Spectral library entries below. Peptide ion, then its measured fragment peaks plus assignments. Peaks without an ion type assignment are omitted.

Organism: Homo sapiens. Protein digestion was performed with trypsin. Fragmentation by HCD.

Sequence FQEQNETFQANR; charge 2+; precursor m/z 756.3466
101.071 (rel. int. 4) [Q immonium]
102.055 (rel. int. 3) [E immonium]
120.081 (rel. int. 100) [F immonium]
175.119 (rel. int. 15) [y1]
240.098 (rel. int. 5) [internal QE-H2O]
258.108 (rel. int. 4) [internal QE]
259.108 (rel. int. 14) [b2-NH3]
276.134 (rel. int. 22) [b2]
289.164 (rel. int. 4) [y2]
360.200 (rel. int. 10) [y3]
405.182 (rel. int. 3) [b3]
488.256 (rel. int. 11) [y4]
635.322 (rel. int. 9) [y5]
736.369 (rel. int. 18) [y6]
865.411 (rel. int. 10) [y7]
979.462 (rel. int. 19) [y8]
1089.521 (rel. int. 4) [y9-H2O]
1090.485 (rel. int. 4) [y9-NH3]
1107.517 (rel. int. 9) [y9]
1236.563 (rel. int. 23) [y10]
Certainty: confident, 99%

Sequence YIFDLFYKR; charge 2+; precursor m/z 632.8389
112.087 (rel. int. 1) [R-NH3 immonium]
120.081 (rel. int. 30) [F immonium]
136.075 (rel. int. 100) [Y immonium]
175.118 (rel. int. 28) [y1]
201.123 (rel. int. 6) [internal DL-CO]
229.118 (rel. int. 9) [internal DL]
233.164 (rel. int. 2) [internal IF-CO]
235.107 (rel. int. 3) [internal FD-CO]
249.159 (rel. int. 78) [a2]
261.160 (rel. int. 2) [internal IF]
263.102 (rel. int. 8) [internal FD]
277.154 (rel. int. 10) [b2]
286.188 (rel. int. 7) [y2-NH3]
292.165 (rel. int. 4) [internal YK]
303.214 (rel. int. 4) [y2]
363.718 (rel. int. 4) [y5(2+)]
376.186 (rel. int. 14) [internal IFD]
439.231 (rel. int. 2) [internal FYK]
449.249 (rel. int. 5) [y3-NH3]
466.276 (rel. int. 7) [y3]
494.765 (rel. int. 4) [y7(2+)]
596.321 (rel. int. 2) [y4-NH3]
613.345 (rel. int. 16) [y4]
726.428 (rel. int. 33) [y5]
824.429 (rel. int. 3) [y6-NH3]
841.456 (rel. int. 27) [y6]
970.508 (rel. int. 1) [y7-H2O]
971.496 (rel. int. 4) [y7-NH3]
988.523 (rel. int. 65) [y7]
1101.609 (rel. int. 7) [y8]
Certainty: confident, 99%